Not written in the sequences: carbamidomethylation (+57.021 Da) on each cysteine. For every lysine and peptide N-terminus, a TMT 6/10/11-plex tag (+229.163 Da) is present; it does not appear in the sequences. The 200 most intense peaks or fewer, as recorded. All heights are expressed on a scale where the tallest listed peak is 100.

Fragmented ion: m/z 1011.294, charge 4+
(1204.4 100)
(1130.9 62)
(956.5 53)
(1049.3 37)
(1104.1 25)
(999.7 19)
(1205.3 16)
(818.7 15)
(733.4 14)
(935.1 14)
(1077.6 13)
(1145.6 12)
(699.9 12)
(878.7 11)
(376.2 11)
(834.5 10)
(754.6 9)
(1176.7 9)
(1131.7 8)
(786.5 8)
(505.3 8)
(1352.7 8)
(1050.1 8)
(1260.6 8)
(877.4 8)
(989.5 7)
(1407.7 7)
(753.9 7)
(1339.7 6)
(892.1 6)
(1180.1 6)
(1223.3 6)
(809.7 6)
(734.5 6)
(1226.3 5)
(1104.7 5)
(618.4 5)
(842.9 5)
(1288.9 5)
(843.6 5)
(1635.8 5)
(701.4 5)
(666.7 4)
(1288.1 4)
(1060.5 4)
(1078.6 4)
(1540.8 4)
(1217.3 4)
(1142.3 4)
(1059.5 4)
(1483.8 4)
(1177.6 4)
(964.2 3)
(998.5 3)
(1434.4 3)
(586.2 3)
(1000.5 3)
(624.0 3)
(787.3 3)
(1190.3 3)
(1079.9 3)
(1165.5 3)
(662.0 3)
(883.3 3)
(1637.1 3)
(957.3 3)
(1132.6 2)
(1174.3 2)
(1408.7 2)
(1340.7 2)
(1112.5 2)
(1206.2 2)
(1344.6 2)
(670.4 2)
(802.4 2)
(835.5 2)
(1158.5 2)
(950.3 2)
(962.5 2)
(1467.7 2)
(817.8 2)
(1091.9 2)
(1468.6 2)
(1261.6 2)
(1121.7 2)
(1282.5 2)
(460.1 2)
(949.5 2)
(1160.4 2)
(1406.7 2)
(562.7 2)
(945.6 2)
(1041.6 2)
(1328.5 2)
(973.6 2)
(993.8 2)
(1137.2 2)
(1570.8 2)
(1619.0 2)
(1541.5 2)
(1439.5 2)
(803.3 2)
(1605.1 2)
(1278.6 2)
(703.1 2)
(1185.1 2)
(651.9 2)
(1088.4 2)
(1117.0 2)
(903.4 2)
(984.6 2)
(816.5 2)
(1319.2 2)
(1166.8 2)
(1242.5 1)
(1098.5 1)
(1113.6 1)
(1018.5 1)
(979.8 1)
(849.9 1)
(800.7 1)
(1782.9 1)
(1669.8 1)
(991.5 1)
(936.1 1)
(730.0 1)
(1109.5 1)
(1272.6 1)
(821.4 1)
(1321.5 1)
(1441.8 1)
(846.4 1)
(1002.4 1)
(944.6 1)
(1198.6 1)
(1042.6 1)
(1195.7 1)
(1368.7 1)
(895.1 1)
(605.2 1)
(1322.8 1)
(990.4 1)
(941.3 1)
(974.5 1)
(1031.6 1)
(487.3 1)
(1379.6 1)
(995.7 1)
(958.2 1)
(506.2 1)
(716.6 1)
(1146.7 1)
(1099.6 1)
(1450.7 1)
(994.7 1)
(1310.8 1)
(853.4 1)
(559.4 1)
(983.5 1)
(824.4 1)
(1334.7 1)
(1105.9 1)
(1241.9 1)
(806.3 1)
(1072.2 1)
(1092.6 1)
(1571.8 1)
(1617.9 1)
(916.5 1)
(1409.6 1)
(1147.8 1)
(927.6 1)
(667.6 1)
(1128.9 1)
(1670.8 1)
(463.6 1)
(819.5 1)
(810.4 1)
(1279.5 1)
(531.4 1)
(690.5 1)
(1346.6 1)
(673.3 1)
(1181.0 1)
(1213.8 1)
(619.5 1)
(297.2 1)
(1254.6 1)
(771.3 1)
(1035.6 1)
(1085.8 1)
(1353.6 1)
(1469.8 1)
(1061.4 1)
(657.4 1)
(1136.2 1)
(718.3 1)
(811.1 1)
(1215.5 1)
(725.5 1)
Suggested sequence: TDTWPKDVGILALEVYFPAQYVDQTDLEK
Confidence: 0.99
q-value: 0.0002
Organism: Rattus norvegicus
Observed mass: 4041.147 Da
Order taken from the database: T1-W4, P5-V8, G9-I10, L11-A12, P18-A19, T25-D26
Peaks accounted for: 376.2 (y1); 505.3 (y2); 618.4 (y3); 834.5 (y5); 962.5 (y6); 1077.6 (y7); 1176.7 (y8); 1339.7 (y9); 670.4 (y9 2+); 1467.7 (y10); 1635.8 (y12); 818.7 (y12 2+); 1104.1 (y25 3+); 701.4 (b8 2+); 786.5 (b10 2+); 878.7 (b12 2+); 935.1 (b13 2+); 999.7 (b14 2+); 1049.3 (b15 2+); 1130.9 (b16 2+); 1204.4 (b17 2+); 1352.7 (b20 2+); 1540.8 (b23 2+); 1059.5 (y7-H2O); 1060.5 (y7-NH3); 733.4 (y4 or b4); 506.2 (y2 iso1); 619.5 (y3 iso1); 835.5 (y5 iso1); 1061.4 (y7-NH3 iso1); 1177.6 (y8 iso1); 1340.7 (y9 iso1); 1468.6 (y10 iso1)

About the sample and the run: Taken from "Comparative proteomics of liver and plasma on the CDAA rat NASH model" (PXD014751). The sample is from Rattus norvegicus. The sample: strain: Han Wistar (RjHan:WI); time: 12 weeks on diet; diet: CDAA and CSAA animals mixed in one TMT plex. enzyme=trypsin. For these measurements the instrument was Orbitrap Fusion Lumos and fragmentation was done by CID. Low-resolution MS/MS; allow 0.5 m/z on fragment masses.